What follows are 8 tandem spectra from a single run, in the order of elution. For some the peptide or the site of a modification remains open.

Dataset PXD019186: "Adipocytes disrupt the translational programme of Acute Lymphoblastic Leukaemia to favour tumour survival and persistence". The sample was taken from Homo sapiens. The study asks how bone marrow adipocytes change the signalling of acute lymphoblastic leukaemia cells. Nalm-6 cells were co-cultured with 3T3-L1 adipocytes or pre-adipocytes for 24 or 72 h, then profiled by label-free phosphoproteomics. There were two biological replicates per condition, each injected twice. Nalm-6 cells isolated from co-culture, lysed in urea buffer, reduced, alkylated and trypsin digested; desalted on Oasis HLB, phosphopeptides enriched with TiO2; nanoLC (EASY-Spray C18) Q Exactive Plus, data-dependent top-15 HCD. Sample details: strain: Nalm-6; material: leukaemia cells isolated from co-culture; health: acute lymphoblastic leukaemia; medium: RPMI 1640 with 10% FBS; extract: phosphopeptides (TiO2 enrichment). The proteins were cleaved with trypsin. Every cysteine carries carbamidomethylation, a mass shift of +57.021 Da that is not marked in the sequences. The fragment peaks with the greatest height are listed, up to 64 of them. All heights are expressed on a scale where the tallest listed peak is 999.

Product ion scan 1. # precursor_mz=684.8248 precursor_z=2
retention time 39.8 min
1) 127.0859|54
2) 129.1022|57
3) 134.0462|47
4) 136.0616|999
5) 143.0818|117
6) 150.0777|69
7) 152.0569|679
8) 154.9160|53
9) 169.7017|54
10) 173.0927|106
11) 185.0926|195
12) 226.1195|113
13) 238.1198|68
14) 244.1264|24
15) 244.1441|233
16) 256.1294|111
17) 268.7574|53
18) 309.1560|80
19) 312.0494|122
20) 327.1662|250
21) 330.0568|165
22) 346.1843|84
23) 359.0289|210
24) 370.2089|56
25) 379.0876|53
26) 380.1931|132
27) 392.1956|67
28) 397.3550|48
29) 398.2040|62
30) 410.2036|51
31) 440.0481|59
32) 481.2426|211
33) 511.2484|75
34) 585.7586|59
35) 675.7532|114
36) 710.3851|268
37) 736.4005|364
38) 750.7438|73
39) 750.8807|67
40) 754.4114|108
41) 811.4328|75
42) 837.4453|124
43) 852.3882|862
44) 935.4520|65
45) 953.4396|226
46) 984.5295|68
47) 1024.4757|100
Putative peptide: AATTATPAATTS[Phospho]PK
Probability: 60%
Alternatives: AATTATPAATT[Phospho]SPK, 15%; AATTATPAAT[Phospho]TSPK, 15%
Precursor neutral mass: 1367.635 Da
Fragment assignments (top candidate): y1-H2O = 129.1022 | b2 = 143.0818 | b3-H2O = 226.1195 | b3 = 244.1264 | b4-H2O = 327.1662 | b5-H2O = 398.2040 | y8-H3PO4 = 754.4114 | y8 = 852.3882 | y9 = 953.4396 | y10 = 1024.4757

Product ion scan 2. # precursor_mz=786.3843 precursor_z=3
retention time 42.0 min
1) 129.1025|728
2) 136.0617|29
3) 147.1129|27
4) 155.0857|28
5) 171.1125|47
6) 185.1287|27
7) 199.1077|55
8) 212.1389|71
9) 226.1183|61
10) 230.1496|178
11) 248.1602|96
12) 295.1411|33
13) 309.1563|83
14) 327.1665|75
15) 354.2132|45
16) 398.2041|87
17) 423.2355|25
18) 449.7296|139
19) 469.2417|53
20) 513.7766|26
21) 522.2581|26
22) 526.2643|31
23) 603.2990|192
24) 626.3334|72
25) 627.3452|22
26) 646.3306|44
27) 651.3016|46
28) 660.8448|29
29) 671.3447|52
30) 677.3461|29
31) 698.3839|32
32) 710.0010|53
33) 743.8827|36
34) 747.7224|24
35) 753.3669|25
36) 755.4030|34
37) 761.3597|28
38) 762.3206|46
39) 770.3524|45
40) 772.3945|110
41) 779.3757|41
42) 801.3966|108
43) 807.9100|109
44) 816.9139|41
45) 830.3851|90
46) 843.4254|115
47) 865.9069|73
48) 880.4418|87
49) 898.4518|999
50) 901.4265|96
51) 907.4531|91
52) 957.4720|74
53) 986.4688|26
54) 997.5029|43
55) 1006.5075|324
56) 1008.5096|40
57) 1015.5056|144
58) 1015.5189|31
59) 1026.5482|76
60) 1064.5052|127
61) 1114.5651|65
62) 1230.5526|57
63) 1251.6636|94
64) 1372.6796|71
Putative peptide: TKPTQAAGPSS[Phospho]PQKPPTPEETK
Probability: 95%
Calculated monoisotopic mass: 2356.1312 Da
Precursor neutral mass: 2356.131 Da
Order not fixed by the main ion series: T1-K2, P3-Q5, P9-S11, P12-Q13, P16-T17, P18-E20
Fragment assignments: y1-H2O = 129.1025 | y1 = 147.1129 | internal PT-CO = 171.1125 | internal PT = 199.1077 | b2-H2O = 212.1389 | internal PQ = 226.1183 | b2 = 230.1496 | y2 = 248.1602 | internal PTQ-H2O = 309.1563 | internal PTQ = 327.1665 | internal PQK = 354.2132 | internal PTQA = 398.2041 | y8(2+) = 449.7296 | internal PTQAA = 469.2417 | y9(2+) = 513.7766 | internal PPTPE = 522.2581 | internal PTQAAG = 526.2643 | y5 = 603.2990 | y11(2+) = 626.3334 | b6 = 627.3452 | internal PPTPEE = 651.3016 | y12-H3PO4(2+) = 660.8448 | b7 = 698.3839 | y20(3+) = 710.0010 | b8 = 755.4030 | y7 = 801.3966 | y16-H3PO4(2+) = 816.9139 | y15(2+) = 830.3851 | y16(2+) = 865.9069 | y8-H2O = 880.4418 | y8 = 898.4518 | y17(2+) = 901.4265 | b20-H3PO4(2+) = 1006.5075 | b11-H3PO4 = 1008.5096 | y20-H3PO4(2+) = 1015.5189 | y9 = 1026.5482 | y20(2+) = 1064.5052 | y11 = 1251.6636

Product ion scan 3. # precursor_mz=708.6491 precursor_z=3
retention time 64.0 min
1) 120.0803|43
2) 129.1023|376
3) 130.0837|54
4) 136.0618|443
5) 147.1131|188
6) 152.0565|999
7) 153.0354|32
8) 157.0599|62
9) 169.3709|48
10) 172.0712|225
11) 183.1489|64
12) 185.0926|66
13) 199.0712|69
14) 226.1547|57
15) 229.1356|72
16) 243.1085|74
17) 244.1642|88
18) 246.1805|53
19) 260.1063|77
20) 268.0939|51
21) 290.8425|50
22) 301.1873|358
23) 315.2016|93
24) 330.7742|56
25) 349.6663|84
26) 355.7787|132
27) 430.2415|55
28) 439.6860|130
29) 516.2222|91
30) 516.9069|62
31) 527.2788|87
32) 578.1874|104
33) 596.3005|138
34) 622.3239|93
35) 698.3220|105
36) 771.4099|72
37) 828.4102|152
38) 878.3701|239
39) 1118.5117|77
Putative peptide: MQAGQISVQSSEPSS[Phospho]PEPGK
Probability: 85%
Alternatives: MQAGQISVQSSEPS[Phospho]SPEPGK, 5%
Calculated monoisotopic mass: 2122.9242 Da
Precursor neutral mass: 2122.925 Da
Order not fixed by the main ion series: M1-Q2, A3-Q5, I6-E12, P13-S15, P16-E17, P18-G19
Fragment assignments (top candidate): y1-H2O = 129.1023 | y1-NH3 = 130.0837 | y1 = 147.1131 | b2 = 260.1063 | y3 = 301.1873 | y8(2+) = 439.6860 | b5 = 516.2222 | y5 = 527.2788 | internal PSS[Phospho]PE = 578.1874 | y6-H3PO4 = 596.3005 | b7-H2O = 698.3220 | y8 = 878.3701

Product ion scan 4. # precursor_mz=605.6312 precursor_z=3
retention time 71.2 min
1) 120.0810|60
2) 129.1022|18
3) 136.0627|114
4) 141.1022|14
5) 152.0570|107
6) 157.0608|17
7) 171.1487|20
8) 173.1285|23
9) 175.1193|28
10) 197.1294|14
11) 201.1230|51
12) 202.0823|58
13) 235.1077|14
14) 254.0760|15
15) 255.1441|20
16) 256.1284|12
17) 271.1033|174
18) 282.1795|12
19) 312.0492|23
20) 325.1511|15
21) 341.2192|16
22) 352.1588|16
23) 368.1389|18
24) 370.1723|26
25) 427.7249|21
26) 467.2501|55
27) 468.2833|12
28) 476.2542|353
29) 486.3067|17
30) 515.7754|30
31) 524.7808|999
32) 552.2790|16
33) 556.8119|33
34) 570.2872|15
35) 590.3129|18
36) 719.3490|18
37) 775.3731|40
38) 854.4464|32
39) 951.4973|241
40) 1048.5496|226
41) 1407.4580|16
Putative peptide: SNS[Phospho]VSLVPPGSSHTLPR
Probability: 70%
Alternatives: SNSVS[Phospho]LVPPGSSHTLPR, 25%
Precursor neutral mass: 1813.872 Da
Fragment assignments (top candidate): internal SL-CO = 173.1285 | y1 = 175.1193 | internal VP = 197.1294 | internal SL = 201.1230 | b2 = 202.0823 | y2-NH3 = 255.1441 | b3-H3PO4 = 271.1033 | b4-H3PO4 = 370.1723 | y8(2+) = 427.7249 | y9-H2O(2+) = 467.2501 | y9(2+) = 476.2542 | y4 = 486.3067 | y10-H2O(2+) = 515.7754 | y10(2+) = 524.7808 | b6-H3PO4 = 570.2872 | y8 = 854.4464 | y9 = 951.4973 | y10 = 1048.5496

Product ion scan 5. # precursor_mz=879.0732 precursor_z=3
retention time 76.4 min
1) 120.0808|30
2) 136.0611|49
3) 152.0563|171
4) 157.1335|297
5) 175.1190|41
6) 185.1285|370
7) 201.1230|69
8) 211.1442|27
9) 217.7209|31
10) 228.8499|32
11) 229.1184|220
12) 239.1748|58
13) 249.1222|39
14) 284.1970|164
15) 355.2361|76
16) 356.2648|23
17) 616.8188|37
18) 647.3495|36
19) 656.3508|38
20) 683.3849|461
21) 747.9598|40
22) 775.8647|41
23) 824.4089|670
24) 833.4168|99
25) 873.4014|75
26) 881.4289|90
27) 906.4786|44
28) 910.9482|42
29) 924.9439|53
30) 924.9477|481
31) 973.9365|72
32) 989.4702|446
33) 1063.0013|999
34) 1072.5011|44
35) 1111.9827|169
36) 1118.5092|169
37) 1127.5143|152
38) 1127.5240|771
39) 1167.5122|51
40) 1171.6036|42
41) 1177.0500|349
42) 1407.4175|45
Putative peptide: ALVEFESNPEETREPGS[Phospho]PPSVQR
Probability: 90%
Calculated monoisotopic mass: 2634.1963 Da
Precursor neutral mass: 2634.198 Da
Order not fixed by the main ion series: A1-L2, F5-E6, S7-N8, P9-S17, P18-Q22
Fragment assignments: immonium F = 120.0808 | a2 = 157.1335 | y1 = 175.1190 | b2 = 185.1285 | internal VE-CO = 201.1230 | internal VE = 229.1184 | b3 = 284.1970 | y6 = 683.3849 | y15-H3PO4(2+) = 824.4089 | y15(2+) = 873.4014 | y16-H3PO4(2+) = 881.4289 | y9-H3PO4 = 906.4786 | y17-H3PO4(2+) = 924.9439 | y17(2+) = 973.9365 | y18-H3PO4(2+) = 989.4702 | y19-H3PO4(2+) = 1063.0013 | y19(2+) = 1111.9827 | y20-H3PO4(2+) = 1127.5240 | y20-H2O(2+) = 1167.5122 | y21-H3PO4(2+) = 1177.0500

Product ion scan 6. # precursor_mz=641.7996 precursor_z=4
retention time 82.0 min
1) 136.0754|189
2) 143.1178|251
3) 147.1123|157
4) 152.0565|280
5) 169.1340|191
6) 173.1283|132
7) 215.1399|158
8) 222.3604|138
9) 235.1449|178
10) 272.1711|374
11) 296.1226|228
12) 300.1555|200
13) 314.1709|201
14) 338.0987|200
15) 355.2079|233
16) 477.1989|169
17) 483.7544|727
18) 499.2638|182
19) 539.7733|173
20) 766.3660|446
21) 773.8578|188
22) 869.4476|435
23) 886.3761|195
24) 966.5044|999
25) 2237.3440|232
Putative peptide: VAELALS[Phospho]LSSTSDDEPPSSVSHGAK
Probability: 15%
Alternatives: VAELALSLS[Phospho]STSDDEPPSSVSHGAK, 10%; VAELALSLSS[Phospho]TSDDEPPSSVSHGAK, 10%; VAELALSLSSTS[Phospho]DDEPPSSVSHGAK, 10%
Precursor neutral mass: 2563.169 Da
Fragment assignments (top candidate): a2 = 143.1178 | y1 = 147.1123 | b3 = 300.1555 | internal AEL = 314.1709 | y10(2+) = 483.7544 | y5 = 499.2638 | y9 = 869.4476 | y10 = 966.5044

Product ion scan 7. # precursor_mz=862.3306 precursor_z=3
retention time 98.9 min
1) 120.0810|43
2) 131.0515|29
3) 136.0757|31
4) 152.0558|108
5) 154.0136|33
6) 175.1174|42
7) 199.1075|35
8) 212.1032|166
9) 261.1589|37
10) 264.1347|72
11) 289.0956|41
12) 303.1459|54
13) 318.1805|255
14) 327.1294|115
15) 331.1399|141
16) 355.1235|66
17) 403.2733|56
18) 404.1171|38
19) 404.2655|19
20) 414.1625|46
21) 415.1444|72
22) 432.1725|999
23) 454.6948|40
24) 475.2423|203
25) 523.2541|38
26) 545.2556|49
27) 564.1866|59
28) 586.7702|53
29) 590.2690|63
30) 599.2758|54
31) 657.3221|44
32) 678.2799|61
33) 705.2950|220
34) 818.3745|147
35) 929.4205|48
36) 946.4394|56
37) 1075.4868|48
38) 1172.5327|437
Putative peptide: NS[Phospho]FYMGTCQDEPEQLDDWNR
Probability: 55%
Alternatives: NSFYMGT[Phospho]CQDEPEQLDDWNR, 20%; NSFY[Phospho]MGTCQDEPEQLDDWNR, 15%
Precursor neutral mass: 2583.970 Da
Fragment assignments (top candidate): immonium F = 120.0810 | immonium Y = 136.0757 | y1 = 175.1174 | b3-H3PO4 = 331.1399 | y3 = 475.2423 | y9(2+) = 586.7702 | y4 = 590.2690 | y5 = 705.2950 | y6 = 818.3745 | y7-NH3 = 929.4205 | y7 = 946.4394 | y8 = 1075.4868 | y9 = 1172.5327

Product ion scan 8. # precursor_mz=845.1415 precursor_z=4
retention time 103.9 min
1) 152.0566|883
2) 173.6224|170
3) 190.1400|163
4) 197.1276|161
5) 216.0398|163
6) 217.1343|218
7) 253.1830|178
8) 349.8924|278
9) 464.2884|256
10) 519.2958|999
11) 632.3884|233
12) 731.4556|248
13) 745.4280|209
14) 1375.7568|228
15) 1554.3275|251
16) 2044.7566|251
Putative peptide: AQPFGFIDS[Phospho]DTDAEEERIPAT[Phospho]PVVIPM[Oxidation]KK
Probability: 35%
Alternatives: AQPFGFIDSDT[Phospho]DAEEERIPAT[Phospho]PVVIPM[Oxidation]KK, 20%; AQPFGFIDS[Phospho]DT[Phospho]DAEEERIPATPVVIPM[Oxidation]KK, 5%
Precursor neutral mass: 3376.537 Da
Fragment assignments (top candidate): y8(2+) = 464.2884 | y4 = 519.2958 | y5 = 632.3884 | y6 = 731.4556